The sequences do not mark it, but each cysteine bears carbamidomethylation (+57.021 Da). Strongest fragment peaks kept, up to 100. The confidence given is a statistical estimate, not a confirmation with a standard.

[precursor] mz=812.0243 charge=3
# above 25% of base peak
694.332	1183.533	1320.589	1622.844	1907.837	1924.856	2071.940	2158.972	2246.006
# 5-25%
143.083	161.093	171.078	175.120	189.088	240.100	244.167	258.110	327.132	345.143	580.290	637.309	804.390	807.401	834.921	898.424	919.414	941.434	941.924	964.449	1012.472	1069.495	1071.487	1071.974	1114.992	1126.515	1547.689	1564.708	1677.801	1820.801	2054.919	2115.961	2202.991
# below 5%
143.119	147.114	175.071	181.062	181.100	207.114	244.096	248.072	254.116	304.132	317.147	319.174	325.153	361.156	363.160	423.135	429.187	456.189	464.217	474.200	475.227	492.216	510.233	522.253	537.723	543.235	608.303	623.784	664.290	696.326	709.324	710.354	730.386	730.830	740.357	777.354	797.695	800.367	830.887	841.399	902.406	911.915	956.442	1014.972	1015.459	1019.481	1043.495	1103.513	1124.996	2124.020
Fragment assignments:
175.120	y1
319.174	y3
580.290	y6
637.309	y7
694.332	y8
841.399	y9
898.424	y10
1012.472	y12
1069.495	y13
1126.515	y14
1183.533	y15
1320.589	y16
1564.708	y18
1677.801	y19
919.414	y20^2
1924.856	y21
2071.940	y22
2158.972	y23
2246.006	y24
189.088	b2
363.160	b4
510.233	b5
730.830	y17-17^2
1547.689	y18-17
830.887	y19-17^2
1820.801	y20-17
1907.837	y21-17
2054.919	y22-17
1071.487	y23-17^2
1114.992	y24-17^2
171.078	b2-18
258.110	b3-18
345.143	b4-18
492.216	b5-18
161.093	a2
175.071	int. SS
248.072	int. SC
361.156	int. SCL
Leading candidate: STSSFSCLSR(+0.98)HGGGGGGFGGGGFGSR
Match probability: 90%
Modified residues: citrullination on R10
Elemental formula: C100H148N34O36S
Theoretical neutral mass: 2433.0516 Da
Error: -0.2 ppm
Explained intensity: 71%
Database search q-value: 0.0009
Protein: Keratin, type II cytoskeletal 2 epidermal (KRT2, P35908)
Organism: Homo sapiens
Neutral mass: 2433.051 Da
Stretches of unproven order: S1-T2, S9-R10, G21-F23, G24-S25

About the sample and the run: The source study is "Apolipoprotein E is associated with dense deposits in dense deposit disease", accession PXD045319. The sample comes from Homo sapiens. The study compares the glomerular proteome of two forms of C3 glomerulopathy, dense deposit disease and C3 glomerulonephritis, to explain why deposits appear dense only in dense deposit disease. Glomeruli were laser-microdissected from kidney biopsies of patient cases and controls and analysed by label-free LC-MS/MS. Experimental condition: material: laser-microdissected glomeruli (FFPE kidney biopsy); clinical group: C3 glomerulonephritis. Cleavage enzyme: trypsin.